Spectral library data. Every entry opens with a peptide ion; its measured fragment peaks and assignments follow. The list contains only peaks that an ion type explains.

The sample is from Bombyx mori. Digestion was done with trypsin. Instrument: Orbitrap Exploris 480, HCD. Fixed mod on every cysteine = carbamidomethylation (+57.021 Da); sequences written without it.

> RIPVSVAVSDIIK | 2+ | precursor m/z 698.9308
* [147.113, 382] [y_1]
* [169.134, 21] [PV-CO internal]
* [171.113, 22] [VA internal]
* [197.128, 17] [PV internal]
* [260.197, 244] [y_2]
* [270.193, 46] [b_2]
* [284.124, 19] [VSD-H2O internal]
* [302.137, 21] [VSD internal]
* [316.152, 19] [SDI internal]
* [317.706, 25] [b_6-H2O++]
* [326.711, 31] [b_6++]
* [362.230, 171] [b_7++]
* [373.175, 18] [AVSD internal]
* [373.281, 78] [y_3]
* [411.764, 125] [b_8++]
* [446.276, 33] [b_9-H2O++]
* [455.282, 33] [b_9++]
* [466.315, 25] [b_4]
* [488.309, 23] [y_4]
* [503.789, 29] [b_10-H2O++]
* [512.796, 26] [b_10++]
* [553.346, 33] [b_5]
* [575.341, 47] [y_5]
* [624.423, 16] [a_6]
* [652.416, 105] [b_6]
* [689.928, 25] [p-H2O++]
* [690.424, 49] [p-NH3++]
* [723.453, 212] [b_7]
* [745.449, 25] [y_7]
* [822.523, 86] [b_8]
* [909.559, 39] [b_9]
* [931.545, 22] [y_9]
* [1007.558, 42] [b_10-NH3]
* [1024.581, 999] [b_10]
* [1109.662, 16] [y_11-H2O]
* [1127.671, 47] [y_11]
* [1137.665, 390] [b_11]
* [1222.755, 133] [a_12]
* [1240.759, 19] [y_12]
* [1250.750, 190] [b_12]
How sure: 0.99

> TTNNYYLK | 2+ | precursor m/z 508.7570
* [129.102, 345] [y_1-H2O]
* [130.086, 999] [y_1-NH3]
* [136.076, 504] [Imm-Y]
* [147.113, 498] [y_1]
* [175.107, 551] [a_2]
* [185.093, 99] [b_2-H2O]
* [198.088, 31] [TN-H2O internal]
* [203.103, 209] [b_2]
* [216.098, 90] [TN internal]
* [229.094, 237] [NN internal]
* [242.186, 30] [y_2-H2O]
* [249.160, 218] [YL-CO internal]
* [250.119, 30] [NY-CO internal]
* [260.197, 224] [y_2]
* [277.156, 74] [YL internal]
* [278.114, 56] [NY internal]
* [299.137, 84] [b_3-H2O]
* [327.135, 50] [YY internal]
* [330.141, 46] [TNN internal]
* [392.157, 313] [NNY internal]
* [423.261, 234] [y_3]
* [441.177, 79] [NYY internal]
* [555.220, 98] [NNYY internal]
* [586.324, 123] [y_4]
* [683.343, 36] [y_5-NH3]
* [700.368, 164] [y_5]
* [797.385, 128] [y_6-NH3]
* [814.411, 475] [y_6]
* [898.438, 47] [y_7-NH3]
* [915.461, 131] [y_7]
How sure: 0.99

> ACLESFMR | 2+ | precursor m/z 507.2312
* [120.081, 459] [Imm-F]
* [133.043, 87] [Imm-C(cam)]
* [158.093, 89] [y_1-NH3]
* [175.119, 340] [y_1]
* [204.081, 245] [a_2]
* [232.076, 398] [b_2]
* [289.133, 117] [y_2-NH3]
* [453.229, 71] [y_3]
* [540.261, 444] [y_4]
* [651.290, 101] [y_5-H2O]
* [669.304, 690] [y_5]
* [782.389, 999] [y_6]
How sure: 0.99

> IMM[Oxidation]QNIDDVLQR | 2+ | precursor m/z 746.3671
* [175.119, 770] [y_1]
* [185.165, 211] [VL-CO internal]
* [213.161, 102] [VL internal]
* [217.137, 573] [a_2]
* [245.132, 448] [b_2]
* [276.102, 298] [M[Oxidation]Q internal]
* [279.085, 199] [MM[Oxidation] internal]
* [303.178, 269] [y_2]
* [390.144, 132] [M[Oxidation]QN internal]
* [392.165, 203] [b_3]
* [416.265, 357] [y_3]
* [615.794, 111] [y_10-NH3++]
* [624.307, 96] [y_10++]
* [630.361, 473] [y_5]
* [634.269, 146] [b_5]
* [858.473, 637] [y_7]
* [955.488, 134] [y_8-NH3]
* [972.515, 999] [y_8]
* [1082.558, 132] [y_9-H2O]
* [1083.548, 497] [y_9-NH3]
* [1100.572, 726] [y_9]
* [1183.612, 399] [y_10-CH4SO]
* [1247.611, 267] [y_10]
How sure: 0.99